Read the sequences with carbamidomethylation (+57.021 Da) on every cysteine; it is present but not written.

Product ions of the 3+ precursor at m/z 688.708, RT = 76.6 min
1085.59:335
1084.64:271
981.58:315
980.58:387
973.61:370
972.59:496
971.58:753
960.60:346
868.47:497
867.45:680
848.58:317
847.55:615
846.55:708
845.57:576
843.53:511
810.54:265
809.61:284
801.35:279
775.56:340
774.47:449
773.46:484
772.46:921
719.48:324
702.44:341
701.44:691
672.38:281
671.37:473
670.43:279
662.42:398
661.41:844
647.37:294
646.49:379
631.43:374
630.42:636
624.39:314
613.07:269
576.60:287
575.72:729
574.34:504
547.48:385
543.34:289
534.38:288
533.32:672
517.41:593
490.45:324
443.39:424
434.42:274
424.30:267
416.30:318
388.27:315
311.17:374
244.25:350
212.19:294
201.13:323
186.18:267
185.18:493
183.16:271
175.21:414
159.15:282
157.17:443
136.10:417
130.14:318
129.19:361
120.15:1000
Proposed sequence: PNVIAENELLGAAAAIEAAAR
Probability: 0.99
Chemical formula: C89H150N26O30 | Monoisotopic mass: 2063.1011 Da | Intensity explained: 40% | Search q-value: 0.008 | Precursor neutral mass: 2063.102 Da | Order not fixed by the main ion series: P1-N2, A5-E6, N7-E8
Marked peaks: {"772.46": "y8+", "971.58": "y11+", "575.72": "b11++", "701.44": "y7+", "867.45": "b8+", "630.42": "y6+", "517.41": "y5+", "843.53": "y9+", "972.59": "y11+ iso1", "773.46": "y8+ iso1", "157.17": "y1-H2O+", "175.21": "y1+", "980.58": "b9+", "547.48": "b10++", "311.17": "b3+", "702.44": "y7+ iso1", "388.27": "y4+", "624.39": "b6+", "212.19": "b2+", "159.15": "y3++", "434.42": "b8++", "1084.64": "y12+", "424.30": "b4+"}

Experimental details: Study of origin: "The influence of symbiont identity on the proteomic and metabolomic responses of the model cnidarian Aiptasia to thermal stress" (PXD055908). The sample analysed here came from Exaiptasia diaphana. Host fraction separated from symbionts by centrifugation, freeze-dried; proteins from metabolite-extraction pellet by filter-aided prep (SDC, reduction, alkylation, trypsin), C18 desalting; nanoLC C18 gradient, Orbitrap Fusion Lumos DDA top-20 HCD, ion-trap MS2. Sample details: material: host tissue fraction (symbionts removed). Peptides were produced with trypsin as the protease. Spectra were recorded on Orbitrap Fusion Lumos using HCD fragmentation. Expect fragment mass errors of up to 0.5 m/z.